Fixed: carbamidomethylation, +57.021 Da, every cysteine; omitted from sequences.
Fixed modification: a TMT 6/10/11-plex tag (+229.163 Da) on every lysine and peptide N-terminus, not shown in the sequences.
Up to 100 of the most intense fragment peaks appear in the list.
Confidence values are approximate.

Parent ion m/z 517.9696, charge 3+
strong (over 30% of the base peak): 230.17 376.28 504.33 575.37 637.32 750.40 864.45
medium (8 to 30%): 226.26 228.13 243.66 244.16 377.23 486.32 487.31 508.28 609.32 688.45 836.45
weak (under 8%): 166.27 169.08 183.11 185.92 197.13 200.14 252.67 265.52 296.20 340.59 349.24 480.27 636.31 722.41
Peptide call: FMELNLAQK
P(correct): 0.99
Elemental formula: C65[13C]8H120N14[15N]2O18S
Intensity explained: 88%
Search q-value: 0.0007
Observed mass: 1550.887 Da
Stretches of unproven order: none
Assignments: 637.32 [b3], 504.33 [y2], 864.45 [b5], 376.28 [y1], 575.37 [y3], 750.40 [b4], 230.17 [cleaved tag], 487.31 [y2-NH3], 508.28 [b2], 377.23 [b1], 609.32 [a3], 836.45 [a5], 228.13 [LN internal], 244.16 [y2-NH3 2+], 688.45 [y4], 486.32 [y2-H2O], 722.41 [a4], 349.24 [a1], 252.67 [y2 2+], 200.14 [LN-CO internal]

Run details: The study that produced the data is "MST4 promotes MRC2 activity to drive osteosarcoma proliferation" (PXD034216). Sample origin: Homo sapiens. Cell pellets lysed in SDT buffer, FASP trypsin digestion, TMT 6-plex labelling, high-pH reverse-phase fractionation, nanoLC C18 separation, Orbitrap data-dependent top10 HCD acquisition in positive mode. Sample conditions: strain: SaOS-2; material: osteosarcoma cells; tmt mix: MST4 overexpression and empty vector control, three replicates each. Digestion of the proteins employed trypsin. Fragment spectra were generated by HCD and measured on Orbitrap Fusion.